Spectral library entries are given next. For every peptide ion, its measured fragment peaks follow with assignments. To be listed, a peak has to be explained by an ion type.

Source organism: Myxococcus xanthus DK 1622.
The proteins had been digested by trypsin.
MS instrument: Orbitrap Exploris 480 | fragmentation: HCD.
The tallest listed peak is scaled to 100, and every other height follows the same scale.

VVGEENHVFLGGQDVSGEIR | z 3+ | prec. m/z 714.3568
256.164	4	b3
288.203	15	y2
300.157	2	int(GEI)
351.179	2	int(NHV)
358.135	9	int(GGQD)
383.179	3	b7 2+
432.718	6	b8 2+
443.226	5	y8-H2O 2+
474.269	20	y4
480.222	5	int(ENHV)
498.245	5	int(NHVF)
500.744	2	y10-NH3 2+
506.251	5	b9 2+
544.268	4	y5-NH3
561.299	75	y5
565.791	3	y11 2+
660.368	37	y6
675.332	4	b13-NH3 2+
732.856	2	b14-NH3 2+
737.360	4	a7
741.365	6	b14 2+
757.399	7	y14 2+
765.351	13	b7
775.393	53	y7
847.395	2	b8-NH3
864.420	15	b8
878.950	4	y16 2+
879.445	6	y16 2+ iso1
903.458	14	y8
927.451	7	b18 2+
960.474	16	y9
962.969	10	y18-H2O 2+
963.457	25	y18-NH3 2+
971.967	100	y18 2+
1011.492	23	b9
1017.495	54	y10
1021.505	19	y19 2+
1124.576	14	b10
1130.579	19	y11
1181.594	9	b11
1238.628	7	b12
1277.643	34	y12
1366.686	3	b13
1376.723	11	y13
1481.693	5	b14
P(correct): 0.99

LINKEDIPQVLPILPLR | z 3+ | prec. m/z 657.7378
324.228	2	int(LPI)
325.187	8	int(PQV)
354.742	17	y6 2+
368.229	4	y3-NH3
385.254	7	y3
411.288	3	y7 2+
438.273	3	int(IPQV)
462.262	2	b8 2+
498.346	8	y4
517.786	2	b9-NH3 2+
526.295	11	b9 2+
573.377	5	y10 2+
575.830	4	b10 2+
576.333	5	b10 2+ iso1
611.425	6	y5
708.477	100	y6
713.387	6	b6
821.558	13	y7
826.469	27	b7
920.626	8	y8
1051.575	13	b9
1145.731	2	y10
1150.644	9	b10
1263.737	3	b11
P(correct): 0.99

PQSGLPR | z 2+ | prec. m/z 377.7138
255.145	14	y2-NH3
272.172	13	y2
313.152	3	b3
320.183	13	y6-H2O 2+
329.188	2	y6 2+
368.709	8	parent-H2O 2+
369.202	26	parent-NH3 2+
385.260	1	y3
442.278	13	y4
455.262	7	a5
483.255	1	b5
511.302	1	y5-H2O
512.288	1	y5-NH3
529.310	100	y5
639.358	6	y6-H2O
640.343	23	y6-NH3
657.369	57	y6
P(correct): 0.99